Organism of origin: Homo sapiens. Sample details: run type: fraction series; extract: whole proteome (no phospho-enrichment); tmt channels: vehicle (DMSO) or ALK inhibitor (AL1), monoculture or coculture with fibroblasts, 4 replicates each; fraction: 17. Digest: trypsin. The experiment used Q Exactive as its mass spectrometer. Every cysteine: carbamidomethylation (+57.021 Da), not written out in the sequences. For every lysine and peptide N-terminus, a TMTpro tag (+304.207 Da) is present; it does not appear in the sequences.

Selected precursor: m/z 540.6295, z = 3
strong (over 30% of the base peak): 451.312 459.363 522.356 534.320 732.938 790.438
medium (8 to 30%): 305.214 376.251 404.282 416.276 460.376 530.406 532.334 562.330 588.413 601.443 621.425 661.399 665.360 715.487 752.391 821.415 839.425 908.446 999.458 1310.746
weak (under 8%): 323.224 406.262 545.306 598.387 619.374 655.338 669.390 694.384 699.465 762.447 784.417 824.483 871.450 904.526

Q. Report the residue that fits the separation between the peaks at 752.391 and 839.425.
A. The observed gap, 87.034, agrees with the residue mass of serine (S), 87.032.

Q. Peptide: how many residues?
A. Length: 9 residues.

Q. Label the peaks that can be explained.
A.
| m/z | ion |
|---|---|
| 522.356 | y2 |
| 621.425 | y3 |
| 406.262 | b1 |
| 534.320 | b2 |
| 665.360 | b3 |
| 752.391 | b4 |
| 839.425 | b5 |
| 999.458 | b6 |
| 821.415 | b5-18 |
| 305.214 | tag ion |

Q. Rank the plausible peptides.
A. TQMSSCVAK
Est. probability: 99%